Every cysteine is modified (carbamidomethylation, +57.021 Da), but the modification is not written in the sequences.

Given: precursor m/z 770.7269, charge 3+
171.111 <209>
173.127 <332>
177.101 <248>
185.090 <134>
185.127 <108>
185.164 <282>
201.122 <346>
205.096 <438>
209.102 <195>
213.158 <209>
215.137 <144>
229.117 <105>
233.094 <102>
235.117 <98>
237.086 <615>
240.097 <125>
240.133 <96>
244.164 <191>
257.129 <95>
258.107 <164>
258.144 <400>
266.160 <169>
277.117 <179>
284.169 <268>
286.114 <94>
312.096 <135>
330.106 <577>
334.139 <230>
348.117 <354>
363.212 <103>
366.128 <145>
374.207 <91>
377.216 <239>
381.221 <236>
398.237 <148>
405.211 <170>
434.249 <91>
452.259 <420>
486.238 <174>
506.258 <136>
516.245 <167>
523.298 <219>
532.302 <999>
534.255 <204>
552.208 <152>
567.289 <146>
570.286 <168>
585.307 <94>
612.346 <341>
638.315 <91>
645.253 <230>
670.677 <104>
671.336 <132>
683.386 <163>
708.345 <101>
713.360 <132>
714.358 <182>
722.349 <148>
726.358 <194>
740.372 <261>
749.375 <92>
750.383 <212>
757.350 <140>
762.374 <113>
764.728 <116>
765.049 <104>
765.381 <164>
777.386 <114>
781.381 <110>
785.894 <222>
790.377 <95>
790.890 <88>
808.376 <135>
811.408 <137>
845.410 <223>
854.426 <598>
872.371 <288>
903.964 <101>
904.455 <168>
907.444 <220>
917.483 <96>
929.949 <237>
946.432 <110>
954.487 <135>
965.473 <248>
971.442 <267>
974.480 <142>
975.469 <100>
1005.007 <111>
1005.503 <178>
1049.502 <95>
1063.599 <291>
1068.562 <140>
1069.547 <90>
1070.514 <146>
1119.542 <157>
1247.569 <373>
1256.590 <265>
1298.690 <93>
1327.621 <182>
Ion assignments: b2 (171.111), y2-H2O (266.160), y2 (284.169), int MTT (334.139), y3-H2O (363.212), y3 (381.221), y4-H2O (434.249), y4 (452.259), b5-H2O (486.238), y9-H2O++ (523.298), y9++ (532.302), y5 (567.289), b6-H2O (585.307), b7-H2O (722.349), b7 (740.372), y13++ (750.383), b14-H2O++ (757.350), precursor-H2O+++ (764.728), precursor-NH3+++ (765.049), precursor-NH3+++ M+1 (765.381), y14-NH3++ (777.386), y14++ (785.894), b8 (811.408), y15-H2O++ (845.410), y15++ (854.426), y16++ (903.964), b17++ (929.949), y17++ (954.487), b18++ (965.473), b9 (974.480), y18++ (1005.007), b19-NH3++ (1005.503), y9 (1063.599), y19++ (1070.514), b12 (1247.569)
Proposed peptide: GLMTTVHAYTGDQRLVDAPHK
Match probability: 0.99
Monoisotopic mass: 2309.1586 Da; Stretches of unproven order: G1-L2, T10-D12, Q13-V16, H20-K21

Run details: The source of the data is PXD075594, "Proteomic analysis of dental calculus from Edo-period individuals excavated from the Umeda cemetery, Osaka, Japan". Sample details: organism: Homo sapiens; material: dental calculus (archaeological). Proteolysis: trypsin. Fragment spectra were generated by HCD and measured on Q Exactive Plus.